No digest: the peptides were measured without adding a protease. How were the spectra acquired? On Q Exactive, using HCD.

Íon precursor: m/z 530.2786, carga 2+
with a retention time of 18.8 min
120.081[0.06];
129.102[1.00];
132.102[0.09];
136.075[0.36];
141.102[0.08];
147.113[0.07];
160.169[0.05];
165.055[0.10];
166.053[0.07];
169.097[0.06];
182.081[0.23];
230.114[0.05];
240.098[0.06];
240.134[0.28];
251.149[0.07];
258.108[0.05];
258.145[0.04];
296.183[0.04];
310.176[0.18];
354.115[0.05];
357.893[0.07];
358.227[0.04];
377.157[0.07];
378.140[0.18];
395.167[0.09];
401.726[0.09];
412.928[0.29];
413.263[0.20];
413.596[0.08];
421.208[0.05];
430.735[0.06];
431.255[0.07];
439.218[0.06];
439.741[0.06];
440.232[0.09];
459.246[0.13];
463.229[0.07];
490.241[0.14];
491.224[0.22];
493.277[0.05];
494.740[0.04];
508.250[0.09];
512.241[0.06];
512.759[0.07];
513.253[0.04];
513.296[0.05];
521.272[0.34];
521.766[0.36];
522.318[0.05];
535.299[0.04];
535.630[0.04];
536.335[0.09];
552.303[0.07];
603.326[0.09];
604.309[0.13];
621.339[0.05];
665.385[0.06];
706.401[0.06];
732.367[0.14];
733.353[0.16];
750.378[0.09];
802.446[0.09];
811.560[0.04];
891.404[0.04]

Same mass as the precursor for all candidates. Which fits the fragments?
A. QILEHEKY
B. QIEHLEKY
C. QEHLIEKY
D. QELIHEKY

Choose C, QEHLIEKY.

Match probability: 99%
Assigned peaks: 136.075 imm(Y); 182.081 y1; 230.114 a2; 240.098 b2-18; 240.134 int(EK-18); 251.149 int(HL); 258.108 b2; 258.145 int(EK); 310.176 y2; 377.157 b3-18; 378.140 b3-17; 395.167 b3; 401.726 y6(2+); 421.208 y3-18; 430.735 b7-18(2+); 439.218 y3; 439.741 b7(2+); 490.241 b4-18; 491.224 b4-17; 493.277 int(EHLI); 508.250 b4; 521.272 prec-18(2+); 521.766 prec-17(2+); 552.303 y4; 603.326 b5-18; 604.309 b5-17; 621.339 b5; 665.385 y5; 732.367 b6-18; 733.353 b6-17; 750.378 b6; 802.446 y6